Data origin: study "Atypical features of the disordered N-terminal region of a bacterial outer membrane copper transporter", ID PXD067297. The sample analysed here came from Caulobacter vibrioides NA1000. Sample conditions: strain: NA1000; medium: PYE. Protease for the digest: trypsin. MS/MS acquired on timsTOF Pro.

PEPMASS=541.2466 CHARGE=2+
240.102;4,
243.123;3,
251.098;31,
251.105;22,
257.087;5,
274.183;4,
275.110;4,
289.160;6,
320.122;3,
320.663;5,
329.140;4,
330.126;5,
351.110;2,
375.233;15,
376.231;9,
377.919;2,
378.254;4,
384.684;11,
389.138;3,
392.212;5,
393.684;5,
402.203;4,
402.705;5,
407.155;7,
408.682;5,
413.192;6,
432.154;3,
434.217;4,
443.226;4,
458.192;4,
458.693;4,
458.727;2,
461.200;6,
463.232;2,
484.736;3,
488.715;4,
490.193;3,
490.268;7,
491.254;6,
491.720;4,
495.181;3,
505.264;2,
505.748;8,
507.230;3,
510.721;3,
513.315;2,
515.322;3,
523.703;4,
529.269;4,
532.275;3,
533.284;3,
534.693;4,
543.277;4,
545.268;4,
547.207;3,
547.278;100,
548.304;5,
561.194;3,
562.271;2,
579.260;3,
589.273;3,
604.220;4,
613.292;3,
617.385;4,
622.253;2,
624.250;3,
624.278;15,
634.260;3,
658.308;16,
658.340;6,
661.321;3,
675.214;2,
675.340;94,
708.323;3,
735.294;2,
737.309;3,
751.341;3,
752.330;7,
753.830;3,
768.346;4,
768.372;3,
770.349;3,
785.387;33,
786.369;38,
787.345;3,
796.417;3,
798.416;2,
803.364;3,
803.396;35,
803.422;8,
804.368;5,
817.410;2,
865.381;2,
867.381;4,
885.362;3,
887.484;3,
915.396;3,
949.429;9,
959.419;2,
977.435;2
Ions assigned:
274.18: y2 +VR
375.23: y3 +T
490.27: y4 +D
547.28: y5 +G
675.34: y6 +Q
803.40: y7 +Q
402.20: y7++
407.16: b3 +DYQ
529.27: y5-H2O
658.31: y6-NH3
785.39: y7-H2O
786.37: y7-NH3
393.68: y7-NH3++
949.43: y8-NH3
389.14: b3-H2O
251.11: a2
Sequence: DYQQGDTVR (99%)
Molecular formula: C44H68N14O18
Mass error: -4.6 ppm
Cleavages seen: 6 of 8
Source protein: Heme exporter protein C (ccmC, A0A0H3CD74)
Measured neutral mass: 1080.479 Da
Specificity: one end was not made by the enzyme
Residues whose order the peaks leave open: D1-Y2, V8-R9